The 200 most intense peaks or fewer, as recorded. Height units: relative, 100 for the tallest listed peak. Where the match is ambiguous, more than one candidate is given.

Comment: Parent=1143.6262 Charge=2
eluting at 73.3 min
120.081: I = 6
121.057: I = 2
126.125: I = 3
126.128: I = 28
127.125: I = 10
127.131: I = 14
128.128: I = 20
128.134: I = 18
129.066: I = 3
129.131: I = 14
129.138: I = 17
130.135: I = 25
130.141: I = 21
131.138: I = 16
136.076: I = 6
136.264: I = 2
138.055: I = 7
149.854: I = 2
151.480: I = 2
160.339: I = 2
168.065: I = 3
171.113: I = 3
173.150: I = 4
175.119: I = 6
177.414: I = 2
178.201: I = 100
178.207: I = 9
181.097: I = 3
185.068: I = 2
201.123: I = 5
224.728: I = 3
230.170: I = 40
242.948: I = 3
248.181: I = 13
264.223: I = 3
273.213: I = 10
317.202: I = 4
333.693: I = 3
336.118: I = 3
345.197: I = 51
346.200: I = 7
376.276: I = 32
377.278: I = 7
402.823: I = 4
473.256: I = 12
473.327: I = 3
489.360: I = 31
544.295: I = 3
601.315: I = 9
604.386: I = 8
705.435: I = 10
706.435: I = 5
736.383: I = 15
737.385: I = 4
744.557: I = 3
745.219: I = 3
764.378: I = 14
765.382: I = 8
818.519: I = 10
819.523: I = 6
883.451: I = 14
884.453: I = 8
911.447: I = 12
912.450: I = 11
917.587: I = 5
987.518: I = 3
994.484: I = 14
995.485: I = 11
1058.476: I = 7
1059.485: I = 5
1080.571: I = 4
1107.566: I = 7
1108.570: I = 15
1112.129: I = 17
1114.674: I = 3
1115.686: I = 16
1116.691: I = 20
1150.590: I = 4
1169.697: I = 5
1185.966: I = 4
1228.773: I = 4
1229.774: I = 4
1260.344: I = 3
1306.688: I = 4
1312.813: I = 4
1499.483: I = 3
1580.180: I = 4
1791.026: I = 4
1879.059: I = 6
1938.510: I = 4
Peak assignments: 376.276 is y1 +K[TMT6plex]; 489.360 is y2 +I; 604.386 is y3 +D; 705.435 is y4 +T; 818.519 is y5 +I; 917.587 is y6 +V; 1115.686 is y8 +PT; 1228.773 is y9 +L; 345.197 is b1 +[TMT6plex]-N[Deamidated]; 473.256 is b2 +Q; 544.295 is b3 +A; 601.315 is b4 +G; 764.378 is b5 +Y; 911.447 is b6 +F; 1058.476 is b7 +M[Oxidation]; 994.484 is b7-64; 1107.566 is b8-64; 317.202 is a1; 736.383 is a5; 883.451 is a6; 120.081 is immonium F; 136.076 is immonium Y; 230.170 is tag ion; 126.125 is reporter; 126.128 is reporter; 127.125 is reporter; 127.131 is reporter; 128.128 is reporter; 128.134 is reporter; 129.131 is reporter; 129.138 is reporter; 130.135 is reporter; 130.141 is reporter; 131.138 is reporter; 346.200 is b1 M+1; 377.278 is y1 M+1; 706.435 is y4 M+1; 737.385 is a5 M+1; 765.382 is b5 M+1; 819.523 is y5 M+1; 884.453 is a6 M+1; 912.450 is b6 M+1; 995.485 is b7-64 M+1; 1059.485 is b7 M+1; 1116.691 is y8 M+1; 1229.774 is y9 M+1
Putative peptide: [TMT6plex]-N[Deamidated]QAGYFM[Oxidation]LPTVITDIK[TMT6plex] [99%]
Modified residues: a TMT 6/10/11-plex tag on the N-terminus, deamidation on N1, oxidation on M7 and a TMT 6/10/11-plex tag on K16
Monoisotopic mass: 2285.2383 Da
Bonds covered: 14 of 15
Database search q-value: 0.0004
From protein: 2-aminomuconic semialdehyde dehydrogenase (Aldh8a1, Q8BH00)
Location: 367-382
Measured neutral mass: 2285.238 Da
Order taken from the database: P9-T10

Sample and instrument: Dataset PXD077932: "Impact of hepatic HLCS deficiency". Sample origin: Mus musculus. Sample details: run type: fraction series; material: liver; genotype: Hlcs floxed; time: 24 h fasted; tmt mix: eGFP-injected control and iCre-injected Hlcs liver knockout; fraction: 8. Protein digestion was performed with trypsin. Peptides were fragmented with HCD and the spectra were recorded on Orbitrap Fusion Lumos.